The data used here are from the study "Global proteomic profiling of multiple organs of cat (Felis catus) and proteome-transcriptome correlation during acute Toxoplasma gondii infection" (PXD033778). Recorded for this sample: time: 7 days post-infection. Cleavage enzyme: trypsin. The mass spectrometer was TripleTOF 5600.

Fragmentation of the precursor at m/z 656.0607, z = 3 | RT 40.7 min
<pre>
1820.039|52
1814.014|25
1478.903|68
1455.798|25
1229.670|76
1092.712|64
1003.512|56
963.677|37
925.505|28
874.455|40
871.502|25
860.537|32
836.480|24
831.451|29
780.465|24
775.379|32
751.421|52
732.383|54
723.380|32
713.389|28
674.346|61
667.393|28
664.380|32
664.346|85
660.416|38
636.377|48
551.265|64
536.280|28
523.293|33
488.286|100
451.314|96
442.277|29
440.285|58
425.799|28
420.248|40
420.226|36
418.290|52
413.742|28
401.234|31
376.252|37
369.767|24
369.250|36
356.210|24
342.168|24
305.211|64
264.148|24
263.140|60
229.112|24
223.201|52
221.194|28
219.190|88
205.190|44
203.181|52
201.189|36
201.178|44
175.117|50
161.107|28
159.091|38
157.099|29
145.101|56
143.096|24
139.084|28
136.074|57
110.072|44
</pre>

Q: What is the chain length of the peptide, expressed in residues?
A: 12 amino acid residues.

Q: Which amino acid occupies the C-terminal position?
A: Arginine, i.e. R.

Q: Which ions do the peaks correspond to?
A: 175.117 y1 +R; 488.286 y4 +LAE; 674.346 y6 +AD; 775.379 y7 +T; 874.455 y8 +V; 1003.512 y9 +E; 1229.670 y11 +LL; 425.799 b2++ +[+304.2054]-K[+304.2054]L; 963.677 b3 +L; 1092.712 b4 +E; 1478.903 b8; 305.211 whole tag

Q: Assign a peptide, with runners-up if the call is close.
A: [+304.2054]-K[+304.2054]LLEVTADLAER [confident, 99%]

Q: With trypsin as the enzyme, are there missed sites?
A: 1 (after K1).

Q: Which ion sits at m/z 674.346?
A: m/z 674.346 represents y6, namely the last 6 residues (ADLAER), charge 1+.

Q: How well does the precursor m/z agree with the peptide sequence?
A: Calculation gives m/z 656.0646, hence an error of -6.0 ppm.